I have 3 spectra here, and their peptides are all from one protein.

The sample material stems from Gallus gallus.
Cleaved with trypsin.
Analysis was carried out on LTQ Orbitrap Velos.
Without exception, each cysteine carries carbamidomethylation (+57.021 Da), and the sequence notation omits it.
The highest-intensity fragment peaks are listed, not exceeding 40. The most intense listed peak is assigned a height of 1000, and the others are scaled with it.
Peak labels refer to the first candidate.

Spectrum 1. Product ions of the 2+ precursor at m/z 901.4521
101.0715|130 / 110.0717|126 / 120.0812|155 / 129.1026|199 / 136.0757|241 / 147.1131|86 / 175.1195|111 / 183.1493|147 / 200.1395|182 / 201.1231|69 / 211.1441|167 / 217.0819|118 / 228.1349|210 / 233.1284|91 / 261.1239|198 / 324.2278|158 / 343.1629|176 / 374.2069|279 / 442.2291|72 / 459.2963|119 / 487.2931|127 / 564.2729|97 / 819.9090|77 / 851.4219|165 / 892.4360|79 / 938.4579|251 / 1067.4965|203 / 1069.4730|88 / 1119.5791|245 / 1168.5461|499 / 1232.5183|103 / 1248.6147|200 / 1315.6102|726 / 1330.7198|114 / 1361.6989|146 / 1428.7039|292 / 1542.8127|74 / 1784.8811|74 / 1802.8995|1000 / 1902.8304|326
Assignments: 175.1195 [y(1)], 564.2729 [y(5)], 851.4219 [y(8)], 938.4579 [y(9)], 1067.4965 [y(10)], 1168.5461 [y(11)], 1315.6102 [y(12)], 1428.7039 [y(13)], 819.9090 [y(15)++], 261.1239 [b(2)], 374.2069 [b(3)], 487.2931 [b(4)], 233.1284 [a(2)], 459.2963 [a(4)], 892.4360 [parent-H2O++], 183.1493 [PL-CO internal], 201.1231 [SI internal], 211.1441 [PL internal], 217.0819 [ES internal], 324.2278 [PLL internal], 120.0812 [Imm-F], 136.0757 [Imm-Y]
Proposed peptides:
* YPLLFTESSSISSNTR [very strong]

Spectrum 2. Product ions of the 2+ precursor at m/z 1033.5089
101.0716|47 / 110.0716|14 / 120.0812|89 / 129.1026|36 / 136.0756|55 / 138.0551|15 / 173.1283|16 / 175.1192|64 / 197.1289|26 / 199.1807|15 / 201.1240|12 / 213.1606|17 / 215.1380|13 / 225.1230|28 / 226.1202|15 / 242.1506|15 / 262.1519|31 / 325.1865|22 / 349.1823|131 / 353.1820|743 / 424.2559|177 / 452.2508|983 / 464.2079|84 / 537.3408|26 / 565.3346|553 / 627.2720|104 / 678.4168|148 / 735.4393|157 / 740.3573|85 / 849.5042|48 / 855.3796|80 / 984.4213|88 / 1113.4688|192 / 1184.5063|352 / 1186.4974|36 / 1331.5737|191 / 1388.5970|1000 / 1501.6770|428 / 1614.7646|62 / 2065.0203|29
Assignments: 175.1192 [y(1)], 262.1519 [y(2)], 349.1823 [y(3)], 464.2079 [y(4)], 627.2720 [y(5)], 740.3573 [y(6)], 855.3796 [y(7)], 984.4213 [y(8)], 1113.4688 [y(9)], 1184.5063 [y(10)], 1331.5737 [y(11)], 1388.5970 [y(12)], 1501.6770 [y(13)], 1614.7646 [y(14)], 225.1230 [b(2)], 353.1820 [b(3)], 452.2508 [b(4)], 565.3346 [b(5)], 678.4168 [b(6)], 735.4393 [b(7)], 197.1289 [a(2)], 325.1865 [a(3)], 424.2559 [a(4)], 537.3408 [a(5)], 213.1606 [VL internal], 242.1506 [LQ internal], 101.0716 [Imm-Q], 120.0812 [Imm-F], 136.0756 [Imm-Y]
Proposed peptides:
* [-17.0265]-QLQVLLGFAEEDIYDSSR [very strong]

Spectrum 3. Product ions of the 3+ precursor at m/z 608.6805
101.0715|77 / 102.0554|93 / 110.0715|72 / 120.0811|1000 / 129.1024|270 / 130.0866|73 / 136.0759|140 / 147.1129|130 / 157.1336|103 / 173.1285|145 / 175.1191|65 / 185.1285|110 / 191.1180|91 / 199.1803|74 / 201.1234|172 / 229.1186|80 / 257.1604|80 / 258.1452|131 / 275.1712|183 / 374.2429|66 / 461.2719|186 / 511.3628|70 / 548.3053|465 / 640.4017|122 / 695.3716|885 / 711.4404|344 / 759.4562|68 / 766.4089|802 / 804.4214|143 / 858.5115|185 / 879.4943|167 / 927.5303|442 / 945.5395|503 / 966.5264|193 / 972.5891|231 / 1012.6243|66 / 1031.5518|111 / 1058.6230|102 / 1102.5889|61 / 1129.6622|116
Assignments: 147.1129 [y(1)], 275.1712 [y(2)], 374.2429 [y(3)], 461.2719 [y(4)], 548.3053 [y(5)], 695.3716 [y(6)], 766.4089 [y(7)], 879.4943 [y(8)], 966.5264 [y(9)], 511.3628 [b(5)], 640.4017 [b(6)], 711.4404 [b(7)], 858.5115 [b(8)], 945.5395 [b(9)], 1058.6230 [b(10)], 1129.6622 [b(11)], 129.1024 [y(1)-H2O], 130.0866 [y(1)-NH3], 257.1604 [y(2)-H2O], 258.1452 [y(2)-NH3], 927.5303 [b(9)-H2O], 157.1336 [LA-CO internal], 173.1285 [SL-CO internal], 185.1285 [LA internal], 201.1234 [SL internal], 101.0715 [Imm-Q], 102.0554 [Imm-E], 120.0811 [Imm-F]
Proposed peptides:
* KLVGLEAFSLAFSSVQK [very strong]

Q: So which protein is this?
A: UTP20 small subunit processome component (UTP20, A0A8V0YC22).